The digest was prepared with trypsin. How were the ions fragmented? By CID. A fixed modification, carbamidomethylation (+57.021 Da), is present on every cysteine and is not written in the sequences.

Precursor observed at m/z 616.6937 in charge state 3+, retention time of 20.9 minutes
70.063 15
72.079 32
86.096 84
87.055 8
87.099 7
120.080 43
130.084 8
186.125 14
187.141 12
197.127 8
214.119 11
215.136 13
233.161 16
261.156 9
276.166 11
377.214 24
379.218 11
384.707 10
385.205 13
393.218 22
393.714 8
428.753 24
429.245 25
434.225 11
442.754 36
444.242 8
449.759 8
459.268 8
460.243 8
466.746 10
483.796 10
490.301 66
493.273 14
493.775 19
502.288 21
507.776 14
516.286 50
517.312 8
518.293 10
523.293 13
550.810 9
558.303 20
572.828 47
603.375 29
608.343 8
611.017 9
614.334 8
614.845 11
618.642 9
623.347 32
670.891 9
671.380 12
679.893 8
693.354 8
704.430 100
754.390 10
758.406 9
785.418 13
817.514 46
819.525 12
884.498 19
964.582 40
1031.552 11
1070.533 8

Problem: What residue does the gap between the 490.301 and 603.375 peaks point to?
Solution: For a gap of 113.074, the match is leucine or isoleucine (L/I), with residue mass 113.084.

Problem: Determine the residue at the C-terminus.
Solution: Arginine, written R.

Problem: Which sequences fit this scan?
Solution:
1. RKGTDLNVFITILTTR (high)

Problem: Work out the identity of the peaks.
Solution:
| m/z | ion |
|---|---|
| 276.166 | y2 |
| 377.214 | y3 |
| 490.301 | y4 |
| 603.375 | y5 |
| 704.430 | y6 |
| 817.514 | y7 |
| 964.582 | y8 |
| 558.303 | b5 |
| 671.380 | b6 |
| 785.418 | b7 |
| 393.218 | b7++ |
| 884.498 | b8 |
| 442.754 | b8++ |
| 1031.552 | b9 |
| 516.286 | b9++ |
| 572.828 | b10++ |
| 623.347 | b11++ |
| 679.893 | b12++ |
| 384.707 | b7-NH3++ |
| 507.776 | b9-NH3++ |
| 614.334 | b11-H2O++ |
| 614.845 | b11-NH3++ |
| 670.891 | b12-H2O++ |
| 611.017 | prec-NH3+++ |
| 186.125 | int KG |
| 214.119 | int NV |
| 72.079 | imm(V) |
| 86.096 | imm(L/I) |
| 87.055 | imm(N) |
| 120.080 | imm(F) |
| 87.099 | imm(L/I) iso1 |

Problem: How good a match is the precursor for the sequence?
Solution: The calculated m/z is 616.6949, so the error is -2.0 ppm.

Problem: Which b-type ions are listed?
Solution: b5, b6, b7, b8, b9, b10, b11 and b12.

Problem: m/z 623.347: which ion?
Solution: The signal at m/z 623.347 is annotated b11++: the first 11 residues (RKGTDLNVFIT), charge 2+.